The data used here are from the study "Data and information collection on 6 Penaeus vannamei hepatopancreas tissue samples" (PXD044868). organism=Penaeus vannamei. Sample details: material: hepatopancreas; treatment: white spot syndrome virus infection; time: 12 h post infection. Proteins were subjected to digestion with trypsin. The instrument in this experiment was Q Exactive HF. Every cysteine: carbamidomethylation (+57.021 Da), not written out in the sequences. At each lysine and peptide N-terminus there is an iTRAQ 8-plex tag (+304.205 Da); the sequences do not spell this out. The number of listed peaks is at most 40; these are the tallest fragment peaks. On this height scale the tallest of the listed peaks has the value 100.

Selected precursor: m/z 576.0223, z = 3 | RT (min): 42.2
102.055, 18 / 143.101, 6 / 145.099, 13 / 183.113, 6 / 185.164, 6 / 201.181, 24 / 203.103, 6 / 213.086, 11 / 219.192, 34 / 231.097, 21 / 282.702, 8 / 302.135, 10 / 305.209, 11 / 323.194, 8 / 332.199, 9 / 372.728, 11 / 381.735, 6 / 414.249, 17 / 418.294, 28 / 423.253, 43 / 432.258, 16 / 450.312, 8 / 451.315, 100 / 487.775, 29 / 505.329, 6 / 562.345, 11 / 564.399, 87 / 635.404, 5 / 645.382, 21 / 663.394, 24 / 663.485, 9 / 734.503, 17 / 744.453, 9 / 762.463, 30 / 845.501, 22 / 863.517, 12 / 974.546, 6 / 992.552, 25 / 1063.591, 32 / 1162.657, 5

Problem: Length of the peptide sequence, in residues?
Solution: 11 amino acid residues.

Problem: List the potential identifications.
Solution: LSGTVTEAVLK [secure]

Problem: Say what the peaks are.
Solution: 102.055 (immonium E) | 203.103 (internal TE-28) | 213.086 (internal TE-18) | 231.097 (internal TE) | 282.702 (y2^2+) | 302.135 (internal TEA) | 305.209 (whole tag) | 418.294 (b1) | 451.315 (y1) | 505.329 (b2) | 562.345 (b3) | 564.399 (y2) | 645.382 (b4-18) | 663.394 (b4) | 734.503 (y4) | 744.453 (b5-18) | 762.463 (b5) | 845.501 (b6-18) | 863.517 (b6) | 974.546 (b7-18) | 992.552 (b7) | 1063.591 (b8) | 1162.657 (b9)